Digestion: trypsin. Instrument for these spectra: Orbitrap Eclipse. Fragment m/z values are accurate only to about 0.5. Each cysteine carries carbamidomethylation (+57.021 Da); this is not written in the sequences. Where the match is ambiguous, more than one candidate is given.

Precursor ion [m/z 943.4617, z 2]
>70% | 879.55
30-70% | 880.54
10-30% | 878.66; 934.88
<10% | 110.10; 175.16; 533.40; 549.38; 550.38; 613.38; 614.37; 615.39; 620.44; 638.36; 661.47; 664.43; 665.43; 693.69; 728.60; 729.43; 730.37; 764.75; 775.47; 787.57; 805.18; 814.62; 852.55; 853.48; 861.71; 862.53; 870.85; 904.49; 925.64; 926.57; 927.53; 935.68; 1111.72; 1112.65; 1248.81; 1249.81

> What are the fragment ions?
533.40 [y5], 661.47 [y6 +K], 1111.72 [y10], 1248.81 [y11 +H], 693.69 [y12^2 +H], 764.75 [y14^2 +AA], 878.66 [y16^2 +ND], 638.36 [b6], 775.47 [b7 +H], 904.49 [b8 +E], 1112.65 [b10 +AH], 613.38 [b11^2 +L], 620.44 [b6-18], 934.88 [p-18^2], 110.10 [immonium H], 1249.81 [y11 iso1]

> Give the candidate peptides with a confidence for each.
* ENDAAHHEAHLKGESIK | 0.99

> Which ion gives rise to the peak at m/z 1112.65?
The peak at m/z 1112.65 is b10: the first 10 residues (ENDAAHHEAH), charge 1+.

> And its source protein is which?
Ribosomal protein RPL21 (RPL21, A0A125YMU0), residues 111 to 127.

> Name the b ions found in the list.
b6, b7, b8, b10 and b11.

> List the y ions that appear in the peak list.
y5, y6, y10, y11, y12, y14 and y16.